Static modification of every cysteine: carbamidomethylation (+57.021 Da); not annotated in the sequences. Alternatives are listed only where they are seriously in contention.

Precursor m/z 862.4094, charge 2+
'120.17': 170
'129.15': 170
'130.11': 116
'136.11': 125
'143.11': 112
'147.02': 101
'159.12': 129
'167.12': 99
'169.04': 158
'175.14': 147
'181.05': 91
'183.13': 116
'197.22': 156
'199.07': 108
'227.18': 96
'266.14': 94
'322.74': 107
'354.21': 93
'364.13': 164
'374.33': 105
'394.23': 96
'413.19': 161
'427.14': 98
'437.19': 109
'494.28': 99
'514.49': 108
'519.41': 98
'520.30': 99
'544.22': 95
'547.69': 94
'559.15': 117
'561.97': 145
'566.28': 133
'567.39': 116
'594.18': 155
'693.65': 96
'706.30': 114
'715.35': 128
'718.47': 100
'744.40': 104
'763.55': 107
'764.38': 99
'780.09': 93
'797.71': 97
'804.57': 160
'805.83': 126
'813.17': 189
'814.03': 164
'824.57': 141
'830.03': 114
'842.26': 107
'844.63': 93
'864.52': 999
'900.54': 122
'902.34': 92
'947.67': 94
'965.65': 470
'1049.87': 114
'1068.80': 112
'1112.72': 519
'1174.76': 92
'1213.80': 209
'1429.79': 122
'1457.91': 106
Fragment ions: {"y1 +R": 175.14, "y7": 864.52, "y8 +T": 965.65, "y9 +F": 1112.72, "y10 +T": 1213.80, "y13^2 +PS[+79.9663]F": 813.17, "b2 +VP": 197.22, "b3 +S[+79.9663]": 364.13, "y8-18": 947.67, "y12-98": 1429.79, "b3-98": 266.14, "b4-98": 413.19, "b5-98": 514.49, "b5-18": 594.18, "a2": 169.04, "F immonium": 120.17, "Y immonium": 136.11}
Suggested sequence: VPS[+79.9663]FTFTPTVTYQR [99%]
Monoisotopic mass: 1722.8018 Da
Cleavages seen: 8 of 13
Organism: Homo sapiens
Precursor neutral mass: 1722.804 Da

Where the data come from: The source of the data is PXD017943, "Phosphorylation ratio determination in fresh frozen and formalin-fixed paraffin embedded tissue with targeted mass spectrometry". Origin (species): Homo sapiens. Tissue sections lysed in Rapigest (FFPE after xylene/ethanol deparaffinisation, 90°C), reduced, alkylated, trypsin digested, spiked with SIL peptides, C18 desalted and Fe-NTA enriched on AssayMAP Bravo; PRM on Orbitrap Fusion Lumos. Experimental condition: material: formalin-fixed paraffin-embedded brain tissue; clinical group: glioblastoma multiforme. For these measurements the instrument was Orbitrap Fusion Lumos. Fragments were measured at unit resolution, so match them within 0.5 m/z.